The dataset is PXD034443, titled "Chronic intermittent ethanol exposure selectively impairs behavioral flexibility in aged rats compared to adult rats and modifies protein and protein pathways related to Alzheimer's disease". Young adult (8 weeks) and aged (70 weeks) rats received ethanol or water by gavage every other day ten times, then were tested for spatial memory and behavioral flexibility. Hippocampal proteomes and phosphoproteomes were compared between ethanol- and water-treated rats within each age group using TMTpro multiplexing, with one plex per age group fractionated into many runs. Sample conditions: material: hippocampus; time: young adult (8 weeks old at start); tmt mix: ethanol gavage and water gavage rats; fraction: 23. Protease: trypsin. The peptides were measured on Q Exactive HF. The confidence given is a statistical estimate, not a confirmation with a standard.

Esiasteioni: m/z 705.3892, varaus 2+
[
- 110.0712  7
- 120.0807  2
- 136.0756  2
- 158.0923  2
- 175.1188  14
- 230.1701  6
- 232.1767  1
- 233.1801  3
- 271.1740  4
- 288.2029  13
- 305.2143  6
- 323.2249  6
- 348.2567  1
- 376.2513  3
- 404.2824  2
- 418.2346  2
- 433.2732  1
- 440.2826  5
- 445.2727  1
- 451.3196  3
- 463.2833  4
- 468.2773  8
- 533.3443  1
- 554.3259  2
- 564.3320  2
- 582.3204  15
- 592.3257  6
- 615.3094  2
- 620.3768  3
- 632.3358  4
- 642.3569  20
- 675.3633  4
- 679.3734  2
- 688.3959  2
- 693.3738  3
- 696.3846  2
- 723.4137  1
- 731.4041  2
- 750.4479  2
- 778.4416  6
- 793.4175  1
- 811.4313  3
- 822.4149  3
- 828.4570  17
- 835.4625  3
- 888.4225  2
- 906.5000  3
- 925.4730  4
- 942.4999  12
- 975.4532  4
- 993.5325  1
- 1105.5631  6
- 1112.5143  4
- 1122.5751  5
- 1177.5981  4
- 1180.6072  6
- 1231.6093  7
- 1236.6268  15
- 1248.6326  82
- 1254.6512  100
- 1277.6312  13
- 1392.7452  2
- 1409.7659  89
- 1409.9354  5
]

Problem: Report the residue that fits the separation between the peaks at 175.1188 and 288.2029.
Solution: The step is 113.0841; leucine or isoleucine (L/I) has residue mass 113.0841 and matches it.

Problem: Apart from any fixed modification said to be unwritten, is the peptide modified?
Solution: Yes. Reportable: a TMTpro tag on the N-terminus.

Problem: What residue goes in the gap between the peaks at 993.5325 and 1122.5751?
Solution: That is a gap of 129.0426, so it matches glutamate (E) (residue mass 129.0426).

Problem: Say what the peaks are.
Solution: 175.1188: y1 | 288.2029: y2 | 632.3358: y6 | 731.4041: y7 | 828.4570: y8 | 942.4999: y9 | 468.2773: b1 | 582.3204: b2 | 679.3734: b3 | 778.4416: b4 | 835.4625: b5 | 906.5000: b6 | 993.5325: b7 | 1122.5751: b8 | 158.0923: y1-NH3 | 271.1740: y2-NH3 | 615.3094: y6-NH3 | 811.4313: y8-NH3 | 925.4730: y9-NH3 | 440.2826: a1 | 554.3259: a2 | 750.4479: a4 | 696.3846: p-H2O 2+ | 1409.7659: p | 136.0756: Y immonium | 305.2143: intact tag

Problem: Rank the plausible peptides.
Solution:
- [TMTpro]-YNPVGASELR (prob. 0.99)